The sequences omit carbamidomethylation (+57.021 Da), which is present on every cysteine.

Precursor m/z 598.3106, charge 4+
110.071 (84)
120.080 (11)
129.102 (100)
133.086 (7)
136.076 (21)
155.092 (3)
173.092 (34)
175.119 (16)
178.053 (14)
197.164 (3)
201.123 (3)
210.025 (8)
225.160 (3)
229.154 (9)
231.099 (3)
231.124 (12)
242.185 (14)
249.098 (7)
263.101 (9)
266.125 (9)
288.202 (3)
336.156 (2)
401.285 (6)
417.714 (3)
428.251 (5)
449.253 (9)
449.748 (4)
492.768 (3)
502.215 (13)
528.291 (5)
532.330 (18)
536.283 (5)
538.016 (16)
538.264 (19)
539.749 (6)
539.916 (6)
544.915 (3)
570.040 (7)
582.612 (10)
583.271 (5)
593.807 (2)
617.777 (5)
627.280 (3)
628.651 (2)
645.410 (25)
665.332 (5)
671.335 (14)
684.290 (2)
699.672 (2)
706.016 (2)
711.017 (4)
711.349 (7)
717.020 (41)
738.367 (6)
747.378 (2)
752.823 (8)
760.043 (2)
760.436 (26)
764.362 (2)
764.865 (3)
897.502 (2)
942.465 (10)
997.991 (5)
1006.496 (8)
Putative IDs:
- LKHQSLRPDEDSSHDLMLLR: 99%
Calculated monoisotopic mass: 2389.2172 Da
Precursor error: -1.6 ppm
Backbone bonds with an ion: 15 of 19
Peak labels: 110.071 immonium H; 717.020 y18+++; 760.436 y6; 645.410 y5; 538.264 y18++++ isotope; 532.330 y4; 538.016 y18++++; 175.119 y1; 671.335 y17+++; 242.185 b2; 942.465 y16++; 582.612 b15+++; 449.253 y7++; 266.125 int HQ; 1006.496 y17++; 570.040 y19++++; 401.285 y3; 738.367 b13-H2O++; 997.991 y17-NH3++; 536.283 y9++; 492.768 y8++; 225.160 b2-NH3; 288.202 y2; 201.123 int SL; 764.865 y13++ isotope; 747.378 b13++; 897.502 y7; 764.362 y13++; 593.807 y10++; 628.651 y16+++

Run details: The origin of the sample is Homo sapiens. Development of a multiplex selected reaction monitoring assay for 15 human tissue kallikreins using synthetic heavy-labeled peptides. Performance was tested on several mass spectrometers and on seminal plasma, sweat and cervico-vaginal fluid. Fragment ions were generated by HCD.